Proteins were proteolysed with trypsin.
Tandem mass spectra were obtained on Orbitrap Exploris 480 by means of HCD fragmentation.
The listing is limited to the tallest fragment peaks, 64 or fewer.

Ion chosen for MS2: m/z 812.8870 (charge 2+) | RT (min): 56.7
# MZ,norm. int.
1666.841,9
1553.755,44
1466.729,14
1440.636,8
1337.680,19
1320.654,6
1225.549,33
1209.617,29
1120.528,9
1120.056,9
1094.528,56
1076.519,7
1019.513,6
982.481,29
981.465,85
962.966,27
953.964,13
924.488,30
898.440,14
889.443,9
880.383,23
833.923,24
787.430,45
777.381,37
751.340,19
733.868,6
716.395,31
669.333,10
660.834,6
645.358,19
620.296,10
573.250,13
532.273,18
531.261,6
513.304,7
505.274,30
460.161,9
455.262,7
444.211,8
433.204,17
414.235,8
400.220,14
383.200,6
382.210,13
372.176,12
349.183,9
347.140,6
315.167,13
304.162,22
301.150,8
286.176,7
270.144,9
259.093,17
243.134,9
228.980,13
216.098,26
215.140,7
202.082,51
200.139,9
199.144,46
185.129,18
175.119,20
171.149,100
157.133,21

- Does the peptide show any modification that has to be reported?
  No, none to report.

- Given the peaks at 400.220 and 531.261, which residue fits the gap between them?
  The separation is 131.041, consistent with methionine (M) at residue mass 131.040.

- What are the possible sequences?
  #1 ALSQMLTEMDGVSSR (confidence 0.99)

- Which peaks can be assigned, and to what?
  1094.528 → y10
1225.549 → y11
505.274 → y5
880.383 → y8
157.133 → a2
175.119 → y1
751.340 → y7
185.129 → b2
400.220 → b4
382.210 → b4-H2O
620.296 → y6
349.183 → y3
1440.636 → y13
347.140 → int(SQM)
531.261 → b5
Probably co-isolated: VVSNIEEISEQDLGHAALVEER, charge 3, m/z 813.08; its peaks: b2 199.144, b3 286.176, y2 304.162, y3 433.204, b5 513.304, y4 532.273, y5 645.358, y6 716.395, y7 787.430, y8 924.488, y11 1209.617, y12 1337.680, y13 1466.729, y14 1553.755, y15 1666.841